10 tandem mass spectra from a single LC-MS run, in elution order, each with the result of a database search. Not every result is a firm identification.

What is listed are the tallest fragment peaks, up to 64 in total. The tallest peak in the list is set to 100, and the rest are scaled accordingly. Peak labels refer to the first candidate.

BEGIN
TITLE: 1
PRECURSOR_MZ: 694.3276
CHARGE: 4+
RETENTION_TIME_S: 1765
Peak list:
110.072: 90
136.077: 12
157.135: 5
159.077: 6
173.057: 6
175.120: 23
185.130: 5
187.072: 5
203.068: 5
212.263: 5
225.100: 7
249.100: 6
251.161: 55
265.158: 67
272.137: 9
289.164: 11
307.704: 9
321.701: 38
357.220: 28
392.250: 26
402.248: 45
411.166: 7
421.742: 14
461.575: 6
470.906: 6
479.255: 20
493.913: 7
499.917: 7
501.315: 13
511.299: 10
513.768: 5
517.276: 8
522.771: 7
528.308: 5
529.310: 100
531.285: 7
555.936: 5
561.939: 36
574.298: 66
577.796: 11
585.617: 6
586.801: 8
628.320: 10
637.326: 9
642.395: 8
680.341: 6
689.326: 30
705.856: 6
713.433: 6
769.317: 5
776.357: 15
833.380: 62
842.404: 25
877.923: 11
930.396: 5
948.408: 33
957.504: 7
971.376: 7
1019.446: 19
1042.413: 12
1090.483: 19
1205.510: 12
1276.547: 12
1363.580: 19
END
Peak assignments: y(1) +R = 175.120 | y(2) +N = 289.164 | y(3) +L = 402.248 | y(4) +D = 517.276 | y(5) +G = 574.298 | y(6) +D = 689.326 | y(7) +S = 776.357 | y(8) +G = 833.380 | y(9) +D = 948.408 | y(10) +A = 1019.446 | y(11) +A = 1090.483 | y(12) +D = 1205.510 | y(13) +A = 1276.547 | y(14) +S = 1363.580 | b(1) +[TMTpro]-S = 392.250 | b(2) +H = 529.310 | b(2)^2 = 265.158 | b(3) +L = 642.395 | b(3)^2 = 321.701 | b(4) +A = 713.433 | b(4)^2 = 357.220 | b(5)^2 +E = 421.742 | b(6) +D = 957.504 | b(6)^2 = 479.255 | b(7)^2 +S = 522.771 | b(8)^2 +Q = 586.801 | b(9)^2 +T = 637.326 | b(10)^2 +H = 705.856 | b(10)^3 = 470.906 | b(11)^3 +S = 499.917 | b(13)^2 +AD = 842.404 | b(13)^3 = 561.939 | b(14)^2 +A = 877.923 | b(14)^3 = 585.617 | y(2)-17 = 272.137 | y(9)-18 = 930.396 | b(2)-18 = 511.299 | b(7)-18^2 = 513.768 | b(8)-18^2 = 577.796 | b(9)-18^2 = 628.320 | a(2) = 501.315 | internal LA-28 = 157.135 | internal SA = 159.077 | internal DG = 173.057 | internal LA = 185.130 | internal AD = 187.072 | internal DS = 203.068 | internal HS = 225.100 | internal HSAD = 411.166 | H immonium = 110.072
Leading candidate: [TMTpro]-SHLAEDSQTHSADAADGSDGDLNR isolated at M+1
Certainty: 99%
Not ruled out: none
Intensity explained: 87%
Bond coverage: 23 of 23
Organism: Mus musculus

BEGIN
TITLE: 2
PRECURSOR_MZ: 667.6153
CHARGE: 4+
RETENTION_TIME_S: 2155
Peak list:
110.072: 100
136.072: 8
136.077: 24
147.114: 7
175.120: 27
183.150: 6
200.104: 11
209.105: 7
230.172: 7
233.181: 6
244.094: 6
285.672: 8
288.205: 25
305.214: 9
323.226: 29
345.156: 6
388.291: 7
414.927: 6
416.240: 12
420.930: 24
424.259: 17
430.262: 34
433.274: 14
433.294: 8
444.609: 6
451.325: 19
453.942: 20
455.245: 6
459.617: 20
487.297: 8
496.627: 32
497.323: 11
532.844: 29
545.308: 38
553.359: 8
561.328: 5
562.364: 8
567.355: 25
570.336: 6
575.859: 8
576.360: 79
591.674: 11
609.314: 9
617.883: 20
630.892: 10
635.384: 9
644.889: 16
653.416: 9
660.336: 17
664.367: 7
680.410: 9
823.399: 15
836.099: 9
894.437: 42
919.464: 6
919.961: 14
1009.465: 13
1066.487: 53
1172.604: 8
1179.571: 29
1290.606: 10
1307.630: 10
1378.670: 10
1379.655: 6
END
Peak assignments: y(1) +R = 175.120 | y(2) +I = 288.205 | y(4) +QE = 545.308 | y(5) +D = 660.336 | y(6) +Y = 823.399 | y(7) +A = 894.437 | y(8) +D = 1009.465 | y(9) +G = 1066.487 | y(10) +L = 1179.571 | y(11) +Q = 1307.630 | y(12) +A = 1378.670 | b(1) +[TMTpro]-Q = 433.274 | b(2)^2 +K[TMTpro] = 433.294 | b(3)^2 +Q = 497.323 | b(4)^2 +A = 532.844 | b(5)^2 +S = 576.360 | b(6)^2 +H = 644.889 | b(6)^3 = 430.262 | b(7)^2 +A = 680.410 | b(7)^3 = 453.942 | b(8)^3 +Q = 496.627 | b(11)^3 +LGD = 591.674 | y(11)-17 = 1290.606 | b(5)-18^2 = 567.355 | internal QA = 200.104 | internal HA = 209.105 | internal DQ = 244.094 | H immonium = 110.072 | Y immonium = 136.077 | intact tag = 305.214
Leading candidate: [TMTpro]-QK[TMTpro]QASHAQLGDAYDQEIR isolated at M+1
Certainty: 98%
Not ruled out: none
Intensity explained: 68%
Bond coverage: 16 of 17
Organism: Mus musculus

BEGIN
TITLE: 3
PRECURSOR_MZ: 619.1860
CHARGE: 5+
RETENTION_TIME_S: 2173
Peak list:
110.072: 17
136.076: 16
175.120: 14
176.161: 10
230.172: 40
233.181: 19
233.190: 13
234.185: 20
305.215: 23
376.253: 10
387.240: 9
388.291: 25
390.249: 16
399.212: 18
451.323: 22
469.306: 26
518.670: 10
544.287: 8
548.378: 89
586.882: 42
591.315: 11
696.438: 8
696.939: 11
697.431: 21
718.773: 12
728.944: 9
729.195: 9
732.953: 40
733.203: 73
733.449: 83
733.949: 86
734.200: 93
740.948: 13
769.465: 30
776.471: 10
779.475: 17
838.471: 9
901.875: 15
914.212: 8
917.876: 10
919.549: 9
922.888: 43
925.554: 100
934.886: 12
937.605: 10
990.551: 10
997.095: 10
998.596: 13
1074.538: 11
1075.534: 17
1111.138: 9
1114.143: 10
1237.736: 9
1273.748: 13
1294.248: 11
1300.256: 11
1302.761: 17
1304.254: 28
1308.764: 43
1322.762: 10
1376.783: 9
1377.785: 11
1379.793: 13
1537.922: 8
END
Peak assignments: y(1) +K[TMTpro] = 451.323 | y(2) +P = 548.378 | y(8) = 1537.922 | y(8)^2 = 769.465 | y(11)^3 +PSK[TMTpro] = 718.773 | b(1) +[TMTpro]-A = 376.253 | b(3) +K[TMTpro]E = 937.605 | b(3)^2 = 469.306 | b(6)^3 +PSK[TMTpro] = 518.670 | intact tag = 305.215
Leading candidate: [TMTpro]-AK[TMTpro]EPSK[TMTpro]PTETEK[TMTpro]PK[TMTpro] isolated at M+1
Certainty: 55%
Not ruled out: none

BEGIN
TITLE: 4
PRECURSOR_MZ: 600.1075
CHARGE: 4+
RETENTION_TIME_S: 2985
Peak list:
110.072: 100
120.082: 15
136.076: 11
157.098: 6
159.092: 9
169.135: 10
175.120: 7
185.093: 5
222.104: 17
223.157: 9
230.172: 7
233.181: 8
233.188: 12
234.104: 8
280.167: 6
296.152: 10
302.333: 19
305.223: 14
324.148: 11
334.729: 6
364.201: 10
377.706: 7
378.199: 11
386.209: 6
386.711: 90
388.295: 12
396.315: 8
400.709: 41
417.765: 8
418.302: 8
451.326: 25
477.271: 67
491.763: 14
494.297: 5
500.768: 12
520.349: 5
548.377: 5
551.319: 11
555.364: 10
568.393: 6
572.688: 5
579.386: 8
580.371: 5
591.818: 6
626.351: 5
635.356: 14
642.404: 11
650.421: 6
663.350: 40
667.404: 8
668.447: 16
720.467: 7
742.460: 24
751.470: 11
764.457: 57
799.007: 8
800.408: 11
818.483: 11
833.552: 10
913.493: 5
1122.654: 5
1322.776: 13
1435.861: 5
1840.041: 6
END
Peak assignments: y(1) +K[TMTpro] = 451.326 | y(2) +E = 580.371 | y(3) +S = 667.404 | y(4) +P = 764.457 | y(6)^2 +SK[TMTpro] = 642.404 | y(8)^2 +SL = 742.460 | y(9)^2 +I = 799.007 | b(2) +[TMTpro]-GD = 477.271 | b(3) +W = 663.350 | b(4) +H = 800.408 | b(4)^2 = 400.709 | b(5) +I = 913.493 | b(6)^2 +S = 500.768 | b(6)-18^2 = 491.763 | b(8)-18^2 = 591.818 | a(3) = 635.356 | internal PS-28 = 157.098 | internal PS = 185.093 | internal WH-28 = 296.152 | internal WH = 324.148 | internal SK[TMTpro] = 520.349 | internal SLSK[TMTpro] = 720.467 | H immonium = 110.072 | W immonium = 159.092
Leading candidate: [TMTpro]-GDWHISLSK[TMTpro]PSEK[TMTpro] isolated at M+1
Certainty: 99%
Not ruled out: none
Intensity explained: 53%
Bond coverage: 10 of 12
Organism: Mus musculus

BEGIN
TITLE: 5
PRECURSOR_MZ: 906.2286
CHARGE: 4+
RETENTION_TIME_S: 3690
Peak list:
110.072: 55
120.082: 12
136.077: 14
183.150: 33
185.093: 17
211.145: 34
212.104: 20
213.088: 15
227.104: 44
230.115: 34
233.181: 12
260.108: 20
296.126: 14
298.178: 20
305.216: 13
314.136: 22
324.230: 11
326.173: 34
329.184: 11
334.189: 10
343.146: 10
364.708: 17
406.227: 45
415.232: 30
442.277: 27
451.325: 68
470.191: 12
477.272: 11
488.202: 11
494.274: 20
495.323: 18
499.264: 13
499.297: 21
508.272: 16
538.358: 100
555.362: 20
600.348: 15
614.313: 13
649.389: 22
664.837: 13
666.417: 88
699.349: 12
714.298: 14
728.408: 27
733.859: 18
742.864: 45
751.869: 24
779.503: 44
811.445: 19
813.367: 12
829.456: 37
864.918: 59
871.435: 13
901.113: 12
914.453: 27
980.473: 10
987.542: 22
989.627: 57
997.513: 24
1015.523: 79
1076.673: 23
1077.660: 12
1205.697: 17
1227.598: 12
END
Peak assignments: y(1) +K[TMTpro] = 451.325 | y(2) +S = 538.358 | y(3) +Q = 666.417 | y(4) +L = 779.503 | y(6)^2 +PL = 495.323 | y(7) +S = 1076.673 | b(2) +[TMTpro]-GH = 499.297 | b(3) +T = 600.348 | b(4) +Q = 728.408 | b(4)^2 = 364.708 | b(5) +T = 829.456 | b(5)^2 = 415.232 | b(6)^2 +W = 508.272 | b(8)^2 +PD = 614.313 | b(9)^2 +T = 664.837 | b(11)^2 +SS = 751.869 | b(13)^2 +PE = 864.918 | b(14)^2 +V = 914.453 | y(3)-17 = 649.389 | b(5)-18 = 811.445 | b(5)-18^2 = 406.227 | b(6)-18^2 = 499.264 | b(10)-18^2 = 699.349 | b(11)-18^2 = 742.864 | internal PL-28 = 183.150 | internal SP = 185.093 | internal PL = 211.145 | internal TQ-18 = 212.104 | internal PD = 213.088 | internal PE = 227.104 | internal TQ = 230.115 | internal MQ = 260.108 | internal PDT-18 = 296.126 | internal SPL = 298.178 | internal PDT = 314.136 | internal PLL = 324.230 | internal PEV = 326.173 | internal TQV = 329.184 | internal PDTSS = 488.202 | H immonium = 110.072 | intact tag = 305.216
Leading candidate: [TMTpro]-GHTQTWPDTSSPEVMQTQVESPLLQSK[TMTpro] isolated at M+2
Certainty: 85%
Not ruled out: [TMTpro]-GHTQTWPDTSSPEVMQ[Deamidated]TQVESPLLQSK[TMTpro] isolated at M+1 5%; [TMTpro]-GHTQTWPDTSSPEVMQTQ[Deamidated]VESPLLQSK[TMTpro] isolated at M+1 5%
Deamidation and a 13C precursor both add about 1 Da.
Intensity explained: 73%
Bond coverage: 16 of 26
Organism: Mus musculus

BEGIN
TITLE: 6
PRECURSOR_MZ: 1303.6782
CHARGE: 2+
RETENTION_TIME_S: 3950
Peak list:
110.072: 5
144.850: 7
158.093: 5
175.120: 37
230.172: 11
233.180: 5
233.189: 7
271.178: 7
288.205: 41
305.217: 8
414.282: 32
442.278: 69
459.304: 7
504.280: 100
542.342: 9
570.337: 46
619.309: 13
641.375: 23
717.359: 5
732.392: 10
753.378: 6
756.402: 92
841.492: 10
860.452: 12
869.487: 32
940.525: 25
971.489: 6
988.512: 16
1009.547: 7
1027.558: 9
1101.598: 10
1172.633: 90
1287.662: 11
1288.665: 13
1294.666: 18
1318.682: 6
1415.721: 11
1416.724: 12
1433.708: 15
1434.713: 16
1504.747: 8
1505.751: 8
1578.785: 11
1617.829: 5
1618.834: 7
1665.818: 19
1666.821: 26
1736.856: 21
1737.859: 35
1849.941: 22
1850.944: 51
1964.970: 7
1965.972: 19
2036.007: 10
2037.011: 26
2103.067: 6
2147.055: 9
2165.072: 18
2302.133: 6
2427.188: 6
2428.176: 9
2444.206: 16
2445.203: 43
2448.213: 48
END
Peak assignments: y(1) +R = 175.120 | y(2) +L = 288.205 | y(4) +SE = 504.280 | y(5) +D = 619.309 | y(6) +L = 732.392 | y(7) +Q = 860.452 | y(8) +Q = 988.512 | y(9) +I = 1101.598 | y(10) +A = 1172.633 | y(11) +D = 1287.662 | y(12) +Q = 1415.721 | y(13) +Y = 1578.785 | y(14) +S = 1665.818 | y(15) +A = 1736.856 | y(16) +I = 1849.941 | y(17) +D = 1964.970 | y(18) +A = 2036.007 | b(1) +[TMTpro]-H = 442.278 | b(2) +Q = 570.337 | b(3) +A = 641.375 | b(4) +D = 756.402 | b(5) +I = 869.487 | b(6) +A = 940.525 | b(7) +S = 1027.558 | b(9) +YQ = 1318.682 | b(10) +D = 1433.708 | b(10)^2 = 717.359 | b(11) +A = 1504.747 | b(12) +I = 1617.829 | y(1)-17 = 158.093 | y(2)-17 = 271.178 | y(8)-17 = 971.489 | y(19)-17 = 2147.055 | b(7)-18 = 1009.547 | a(1) = 414.282 | a(2) = 542.342 | a(5) = 841.492 | parent-17^2 = 1294.666 | H immonium = 110.072 | intact tag = 305.217 | y(11) iso1 = 1288.665 | y(12) iso1 = 1416.724 | b(10) iso1 = 1434.713 | b(11) iso1 = 1505.751 | b(12) iso1 = 1618.834 | y(14) iso1 = 1666.821 | y(15) iso1 = 1737.859 | y(16) iso1 = 1850.944 | y(17) iso1 = 1965.972 | y(18) iso1 = 2037.011
Leading candidate: [TMTpro]-HQADIASYQDAIQQLDSELR isolated at M+1
Certainty: 99%
Not ruled out: none
Intensity explained: 85%
Bond coverage: 18 of 19
Organism: Mus musculus

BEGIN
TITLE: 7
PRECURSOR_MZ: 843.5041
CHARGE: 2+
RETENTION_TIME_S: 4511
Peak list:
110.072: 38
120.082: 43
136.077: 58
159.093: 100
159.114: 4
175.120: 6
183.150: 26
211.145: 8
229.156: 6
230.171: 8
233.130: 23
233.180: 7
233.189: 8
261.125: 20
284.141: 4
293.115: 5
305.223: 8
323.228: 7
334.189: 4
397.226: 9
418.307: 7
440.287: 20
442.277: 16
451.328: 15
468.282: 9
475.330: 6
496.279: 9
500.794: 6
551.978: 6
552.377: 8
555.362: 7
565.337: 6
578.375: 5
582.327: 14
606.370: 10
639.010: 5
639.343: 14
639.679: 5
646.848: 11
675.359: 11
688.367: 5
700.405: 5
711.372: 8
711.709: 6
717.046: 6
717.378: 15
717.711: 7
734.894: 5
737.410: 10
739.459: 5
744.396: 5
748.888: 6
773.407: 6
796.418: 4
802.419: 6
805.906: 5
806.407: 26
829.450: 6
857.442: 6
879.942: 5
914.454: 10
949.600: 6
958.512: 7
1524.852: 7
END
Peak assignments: y(1) +K[TMTpro] = 451.328 | y(2) +T = 552.377 | b(3) +[TMTpro]-LGM = 606.370 | b(4) +M = 737.410 | a(3) = 578.375 | W immonium = 159.093
Leading candidate: [TMTpro]-LGMMPLWTK[TMTpro] isolated at M+1
Certainty: 35%
Not ruled out: [TMTpro]-HK[TMTpro]TERHNR 20%
The fragments do not clearly separate these candidates.

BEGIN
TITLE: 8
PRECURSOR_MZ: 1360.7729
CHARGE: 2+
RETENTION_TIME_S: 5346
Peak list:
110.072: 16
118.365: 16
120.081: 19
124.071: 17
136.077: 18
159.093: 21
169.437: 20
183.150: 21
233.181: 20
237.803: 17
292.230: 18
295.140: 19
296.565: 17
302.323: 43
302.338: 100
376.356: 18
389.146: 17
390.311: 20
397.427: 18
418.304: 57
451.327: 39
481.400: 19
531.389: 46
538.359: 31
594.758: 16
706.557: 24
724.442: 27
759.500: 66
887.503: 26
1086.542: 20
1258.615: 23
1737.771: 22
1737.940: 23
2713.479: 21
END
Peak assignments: y(1) +K[TMTpro] = 451.327 | y(2) +S = 538.359 | y(3) +W = 724.442 | y(4) +Y = 887.503 | b(1) +[TMTpro]-I = 418.304 | b(2) +L = 531.389 | b(4) +LD = 759.500 | a(1) = 390.311 | F immonium = 120.081 | Y immonium = 136.077 | W immonium = 159.093
Leading candidate: [TMTpro]-ILLDAGFTNELVQNYWSK[TMTpro] isolated at M+1
Certainty: 80%
Not ruled out: none

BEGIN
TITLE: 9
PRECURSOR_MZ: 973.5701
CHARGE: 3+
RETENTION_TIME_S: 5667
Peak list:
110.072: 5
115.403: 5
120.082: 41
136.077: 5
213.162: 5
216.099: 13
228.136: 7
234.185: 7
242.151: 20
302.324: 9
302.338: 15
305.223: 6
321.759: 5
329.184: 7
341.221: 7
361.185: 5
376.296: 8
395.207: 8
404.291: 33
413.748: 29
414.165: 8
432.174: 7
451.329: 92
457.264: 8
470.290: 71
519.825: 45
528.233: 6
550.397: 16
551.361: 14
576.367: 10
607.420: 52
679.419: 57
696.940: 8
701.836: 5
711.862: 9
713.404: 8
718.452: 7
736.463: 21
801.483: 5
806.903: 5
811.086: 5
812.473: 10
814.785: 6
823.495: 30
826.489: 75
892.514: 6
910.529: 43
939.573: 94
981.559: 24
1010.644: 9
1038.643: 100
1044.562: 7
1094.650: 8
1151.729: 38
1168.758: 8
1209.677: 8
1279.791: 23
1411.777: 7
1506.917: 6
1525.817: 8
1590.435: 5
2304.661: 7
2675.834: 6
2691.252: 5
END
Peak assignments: y(1) +K[TMTpro] = 451.329 | y(2) +V = 550.397 | y(3) +G = 607.420 | y(4) +E = 736.463 | y(5) +S = 823.495 | y(6) +S = 910.529 | y(7) +A = 981.559 | y(8) +L = 1094.650 | y(9) +D = 1209.677 | y(11) +TT = 1411.777 | y(12) +N = 1525.817 | b(1) +[TMTpro]-V = 404.291 | b(2) +F = 551.361 | b(3) +Q = 679.419 | b(4) +F = 826.489 | b(5) +L = 939.573 | b(6) +V = 1038.643 | b(7) +L = 1151.729 | b(8) +Q = 1279.791 | b(10) +LN = 1506.917 | y(4)-18 = 718.452 | y(6)-18 = 892.514 | a(1) = 376.296 | a(6) = 1010.644 | internal LV = 213.162 | internal NT = 216.099 | internal LN = 228.136 | internal LQ = 242.151 | internal LNT = 329.184 | internal VLQ = 341.221 | F immonium = 120.082
Leading candidate: [TMTpro]-VFQFLVLQLNTTDLASSEGVK[TMTpro] isolated at M+1
Certainty: 99%
Not ruled out: none
Intensity explained: 71%
Bond coverage: 19 of 20
Organism: Mus musculus

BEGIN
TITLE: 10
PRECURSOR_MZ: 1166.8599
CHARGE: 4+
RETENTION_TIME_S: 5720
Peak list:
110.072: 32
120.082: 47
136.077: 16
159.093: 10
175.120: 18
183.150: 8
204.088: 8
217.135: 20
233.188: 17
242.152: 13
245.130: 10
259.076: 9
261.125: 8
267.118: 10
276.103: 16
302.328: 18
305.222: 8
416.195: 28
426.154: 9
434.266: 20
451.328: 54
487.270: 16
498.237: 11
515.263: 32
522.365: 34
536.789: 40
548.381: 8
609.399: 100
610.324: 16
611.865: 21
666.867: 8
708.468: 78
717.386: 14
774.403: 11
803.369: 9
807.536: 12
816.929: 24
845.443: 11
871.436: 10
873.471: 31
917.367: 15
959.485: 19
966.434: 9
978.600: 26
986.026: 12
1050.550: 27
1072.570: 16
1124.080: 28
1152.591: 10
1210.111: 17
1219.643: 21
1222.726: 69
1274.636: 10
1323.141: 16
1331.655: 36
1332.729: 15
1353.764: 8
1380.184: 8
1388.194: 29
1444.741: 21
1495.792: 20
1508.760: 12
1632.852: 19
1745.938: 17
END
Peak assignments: y(1) +K[TMTpro] = 451.328 | y(2) +A = 522.365 | y(3) +S = 609.399 | y(4) +V = 708.468 | y(5) +V = 807.536 | y(7) +GN = 978.600 | y(9) +PF = 1222.726 | y(9)^2 = 611.865 | y(10) +M = 1353.764 | b(1) +[TMTpro]-E = 434.266 | b(4) +GPE = 717.386 | b(5) +G = 774.403 | b(6) +A = 845.443 | b(7) +N = 959.485 | b(8) +L = 1072.570 | b(9) +F = 1219.643 | b(10) +I = 1332.729 | b(11) +Y = 1495.792 | b(12) +H = 1632.852 | b(12)^2 = 816.929 | b(13) +L = 1745.938 | b(13)^2 = 873.471 | b(15)^2 +PQ = 986.026 | b(16)^2 +E = 1050.550 | b(17)^2 +F = 1124.080 | b(18)^2 +G = 1152.591 | b(19)^2 +D = 1210.111 | b(21)^2 +QD = 1331.655 | b(22)^2 +L = 1388.194 | b(23)^2 +L = 1444.741 | b(24)^2 +Q = 1508.760 | b(21)-17^2 = 1323.141 | internal PF-28 = 217.135 | internal LQ = 242.152 | internal PF = 245.130 | internal QM[Oxidation] = 276.103 | internal PFGN = 416.195 | internal M[Oxidation]FM = 426.154 | internal PFGNV = 515.263 | H immonium = 110.072 | F immonium = 120.082 | Y immonium = 136.077
Leading candidate: [TMTpro]-EGPEGANLFIYHLPQEFGDQDLLQM[Oxidation]FMPFGNVVSAK[TMTpro] isolated at M+1
Certainty: 90%
Not ruled out: [TMTpro]-EGPEGANLFIYHLPQEFGDQDLLQMFM[Oxidation]PFGNVVSAK[TMTpro] isolated at M+1 10%
The site of the modification is ambiguous.
Intensity explained: 79%
Bond coverage: 28 of 35
Organism: Mus musculus

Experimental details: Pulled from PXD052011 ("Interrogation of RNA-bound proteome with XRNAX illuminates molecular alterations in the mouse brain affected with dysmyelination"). The sample comes from Mus musculus. Sample conditions: material: whole brain. Peptides were produced with trypsin as the protease. These are HCD spectra acquired on Q Exactive HF-X.